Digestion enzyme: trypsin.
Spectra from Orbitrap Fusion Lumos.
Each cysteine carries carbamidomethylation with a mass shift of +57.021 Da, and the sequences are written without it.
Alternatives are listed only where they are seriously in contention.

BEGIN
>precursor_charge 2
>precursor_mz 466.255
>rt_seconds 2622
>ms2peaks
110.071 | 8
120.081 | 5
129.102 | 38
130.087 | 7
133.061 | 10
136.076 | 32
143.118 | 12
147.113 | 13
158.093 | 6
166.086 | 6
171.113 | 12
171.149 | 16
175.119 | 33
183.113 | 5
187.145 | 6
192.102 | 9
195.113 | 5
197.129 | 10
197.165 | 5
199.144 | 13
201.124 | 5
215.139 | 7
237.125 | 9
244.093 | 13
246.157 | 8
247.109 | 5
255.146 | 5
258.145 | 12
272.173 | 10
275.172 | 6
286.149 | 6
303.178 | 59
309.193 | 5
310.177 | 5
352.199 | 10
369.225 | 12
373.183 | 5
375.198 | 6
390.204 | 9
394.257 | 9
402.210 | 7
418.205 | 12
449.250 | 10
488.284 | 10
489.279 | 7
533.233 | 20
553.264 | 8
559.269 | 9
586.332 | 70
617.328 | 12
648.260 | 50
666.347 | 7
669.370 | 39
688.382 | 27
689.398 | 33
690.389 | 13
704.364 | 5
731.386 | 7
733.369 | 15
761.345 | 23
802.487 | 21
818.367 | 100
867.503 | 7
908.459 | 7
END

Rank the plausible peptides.
VVM[+15.9949]PVQSR
P(correct): 99%

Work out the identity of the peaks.
175.119 [y1 +R] | 489.279 [y4 +VQS] | 586.332 [y5 +P] | 733.369 [y6 +M[+15.9949]] | 199.144 [b2 +VV] | 158.093 [y1-NH3] | 373.183 [y3-NH3] | 669.370 [y6-CH4SO] | 171.149 [a2]